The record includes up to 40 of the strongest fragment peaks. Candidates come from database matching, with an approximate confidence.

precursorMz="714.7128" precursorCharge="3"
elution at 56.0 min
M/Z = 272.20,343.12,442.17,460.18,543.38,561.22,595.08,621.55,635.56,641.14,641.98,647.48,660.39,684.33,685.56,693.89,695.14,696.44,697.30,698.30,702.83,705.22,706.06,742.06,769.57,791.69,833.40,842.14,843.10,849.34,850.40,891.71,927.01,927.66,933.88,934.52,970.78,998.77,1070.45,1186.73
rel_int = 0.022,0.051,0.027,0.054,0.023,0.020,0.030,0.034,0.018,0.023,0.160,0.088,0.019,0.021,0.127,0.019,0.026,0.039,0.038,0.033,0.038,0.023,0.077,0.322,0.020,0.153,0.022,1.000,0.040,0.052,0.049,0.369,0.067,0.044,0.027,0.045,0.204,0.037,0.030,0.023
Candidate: SDSAVTVLQEALEENPRRK [firm]
Modified residues: none
Explained intensity: 72%
Protein: Pilus assembly protein FimV (BAE27_00580, A0A1E7YR21)
Measured neutral mass: 2141.117 Da
Assigned peaks:
842.14 y(14)(2+)
891.71 y(15)(2+)
742.06 y(12)(2+)
970.78 y(17)(2+)
791.69 y(13)(2+)
685.56 y(11)(2+)
647.48 y(17)(3+)
927.01 y(16)(2+)
460.18 b(5)
343.12 b(4)-18
998.77 b(18)(2+)
621.55 y(10)(2+)
561.22 b(6)
660.39 b(7)

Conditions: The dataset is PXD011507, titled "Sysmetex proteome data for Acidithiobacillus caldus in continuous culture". organism=Acidithiobacillus caldus. Conditions of this sample: strain: DSM 8584; genome: GCF_000175575.2; setting: axenic continuous culture, 38 °C; medium: Mackintosh basal salt medium with 5 mM potassium tetrathionate, pH 2.0. Digestion was done with trypsin. Tandem mass spectra were obtained on LTQ Orbitrap Elite by means of CID fragmentation. Expect fragment mass errors of up to 0.5 m/z.